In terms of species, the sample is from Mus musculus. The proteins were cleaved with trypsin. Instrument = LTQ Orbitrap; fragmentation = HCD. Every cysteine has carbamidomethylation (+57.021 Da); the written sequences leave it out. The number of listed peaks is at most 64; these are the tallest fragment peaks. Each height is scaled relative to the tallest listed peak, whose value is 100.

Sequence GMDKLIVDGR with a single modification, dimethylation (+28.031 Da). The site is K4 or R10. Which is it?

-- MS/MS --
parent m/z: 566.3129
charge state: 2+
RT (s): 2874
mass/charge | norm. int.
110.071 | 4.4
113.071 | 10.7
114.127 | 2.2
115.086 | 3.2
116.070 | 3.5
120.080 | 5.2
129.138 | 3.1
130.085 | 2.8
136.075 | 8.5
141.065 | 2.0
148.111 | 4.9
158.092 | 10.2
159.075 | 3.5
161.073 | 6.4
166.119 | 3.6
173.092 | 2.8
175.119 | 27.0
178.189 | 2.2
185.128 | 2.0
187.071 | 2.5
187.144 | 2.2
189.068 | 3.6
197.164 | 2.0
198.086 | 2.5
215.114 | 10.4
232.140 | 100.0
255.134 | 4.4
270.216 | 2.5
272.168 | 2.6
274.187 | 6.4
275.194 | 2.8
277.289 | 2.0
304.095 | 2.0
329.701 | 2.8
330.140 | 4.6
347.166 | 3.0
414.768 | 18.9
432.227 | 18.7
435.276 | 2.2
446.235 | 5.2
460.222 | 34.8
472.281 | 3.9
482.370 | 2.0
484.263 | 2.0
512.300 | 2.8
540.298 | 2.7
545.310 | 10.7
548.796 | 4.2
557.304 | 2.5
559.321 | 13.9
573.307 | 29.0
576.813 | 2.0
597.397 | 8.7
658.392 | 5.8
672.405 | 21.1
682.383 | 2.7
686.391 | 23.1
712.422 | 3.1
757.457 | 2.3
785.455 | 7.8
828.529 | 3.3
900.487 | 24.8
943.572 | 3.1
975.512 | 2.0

Ion(s) y2 at 232.140, b4 at 460.222 and b5 at 573.307: match for K4, no match for R10. GMDK(me2)LIVDGR, with K4 as the site.

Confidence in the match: highly likely
Identified fragments: [(232.140, "y2"), (460.222, "b4"), (573.307, "b5"), (175.119, "y1"), (900.487, "b8"), (686.391, "b6"), (672.405, "y6"), (414.768, "y7(2+)"), (432.227, "a4"), (559.321, "y5"), (545.310, "a5"), (215.114, "y2-NH3"), (158.092, "y1-NH3"), (785.455, "b7"), (161.073, "a2"), (658.392, "a6"), (446.235, "y4"), (330.140, "y3-NH3"), (472.281, "y8(2+)"), (189.068, "b2"), (828.529, "y7"), (347.166, "y3"), (557.304, "p-H2O(2+)"), (270.216, "internal K(me2)L"), (482.370, "internal K(me2)LIV"), (304.095, "b3")]